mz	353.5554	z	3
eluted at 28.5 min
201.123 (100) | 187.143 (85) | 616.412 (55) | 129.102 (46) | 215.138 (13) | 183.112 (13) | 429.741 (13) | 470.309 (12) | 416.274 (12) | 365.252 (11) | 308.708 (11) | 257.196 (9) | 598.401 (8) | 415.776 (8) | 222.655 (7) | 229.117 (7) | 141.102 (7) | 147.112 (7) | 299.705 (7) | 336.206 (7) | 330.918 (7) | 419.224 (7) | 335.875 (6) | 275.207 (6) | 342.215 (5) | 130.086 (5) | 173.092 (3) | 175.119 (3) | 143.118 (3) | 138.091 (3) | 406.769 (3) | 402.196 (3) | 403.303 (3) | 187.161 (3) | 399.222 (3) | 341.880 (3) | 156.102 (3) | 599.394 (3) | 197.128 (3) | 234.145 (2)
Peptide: DLTLGGVKKK
Reliability: 99%
Formula: C47H87N13O14
Error: -4.9 ppm
Backbone bonds with an ion: 6 of 9
Source protein: DNA-directed RNA polymerase III subunit RPC4 (POLR3D, P05423)
Species: Homo sapiens
Precursor neutral mass: 1057.644 Da
Residues the ladder does not order: D1-L2, G5-V7
Explained peaks: 147.112 y1, 275.207 y2, 403.303 y3, 616.412 y6, 308.708 y6++, 365.252 y7++, 415.776 y8++, 229.117 b2, 129.102 y1-H2O, 130.086 y1-NH3, 257.196 y2-H2O, 406.769 y8-H2O++, 201.123 a2, 187.143 int(LT-CO), 197.128 int(LT-H2O), 215.138 int(LT), 342.215 int(GGVK)

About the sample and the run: The sample was sourced from Homo sapiens. The proteins were cleaved with trypsin. Dissociation method: HCD.